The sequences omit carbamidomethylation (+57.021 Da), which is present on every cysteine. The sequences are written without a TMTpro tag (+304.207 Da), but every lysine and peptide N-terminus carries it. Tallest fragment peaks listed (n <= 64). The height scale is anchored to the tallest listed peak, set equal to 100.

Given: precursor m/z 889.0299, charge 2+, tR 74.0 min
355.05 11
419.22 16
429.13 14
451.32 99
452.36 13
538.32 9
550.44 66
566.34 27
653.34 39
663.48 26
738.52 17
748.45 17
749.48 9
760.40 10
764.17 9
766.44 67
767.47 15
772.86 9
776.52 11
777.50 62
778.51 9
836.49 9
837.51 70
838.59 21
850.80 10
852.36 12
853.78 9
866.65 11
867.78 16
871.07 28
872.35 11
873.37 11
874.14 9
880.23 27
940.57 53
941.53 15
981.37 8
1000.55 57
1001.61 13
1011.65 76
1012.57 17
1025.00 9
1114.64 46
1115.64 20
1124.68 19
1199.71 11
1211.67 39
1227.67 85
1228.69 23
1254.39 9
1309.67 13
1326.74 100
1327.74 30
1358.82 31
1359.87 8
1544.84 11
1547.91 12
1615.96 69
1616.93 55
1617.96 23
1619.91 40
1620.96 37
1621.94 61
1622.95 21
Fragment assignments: y1 +K (451.32), y2 +V (550.44), y3 +I (663.48), y4 +N (777.50), y5 +Y (940.57), y6 +A (1011.65), y7 +I (1124.68), y8 +S (1211.67), y9 +F (1358.82), b1 +N (419.22), b2 +F (566.34), b3 +S (653.34), b4 +I (766.44), b5 +A (837.51), b6 +Y (1000.55), b7 +N (1114.64), b8 +I (1227.67), b9 +V (1326.74), y4-NH3 (760.40), b4-H2O (748.45), b9-NH3 (1309.67), a2 (538.32), a4 (738.52), a8 (1199.71), prec-H2O++ (880.23), y1 13C (452.36), b4 13C (767.47), y4 13C (778.51), b5 13C (838.59), y5 13C (941.53), b6 13C (1001.61), y6 13C (1012.57), b7 13C (1115.64), b8 13C (1228.69), b9 13C (1327.74), y9 13C (1359.87)
Call: NFSIAYNIVK
Assignment confidence: near certain
Alternative assignments: none
Modified residues: only the fixed ones
Elemental formula: C71[13C]14H135N15[15N]4O21
Calculated monoisotopic mass: 1776.0431 Da
Mass error: +1.2 ppm
Share of listed intensity explained: 70%
Cleavages seen: 9 of 9
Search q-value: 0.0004
Protein match: Retinoid isomerohydrolase (RPE65, Q16518)
Position in protein: 199-208
Taxon: Homo sapiens
Measured neutral mass: 1776.045 Da
Order not fixed by the main ion series: none

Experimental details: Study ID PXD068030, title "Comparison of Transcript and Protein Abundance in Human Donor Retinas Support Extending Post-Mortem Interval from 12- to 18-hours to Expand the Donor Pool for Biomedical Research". The sample analysed here came from Homo sapiens. Recorded for this sample: material: retina (macular punch inferior to fovea); mixed in multiplex: post-mortem interval 12 h and 18 h, 7 donors; fraction: high pH fraction 34% acetonitrile. For digestion, trypsin was used. The fragmentation method was CID, and the measurements were made on Orbitrap Eclipse. The fragment scans are low resolution (about ±0.5 m/z).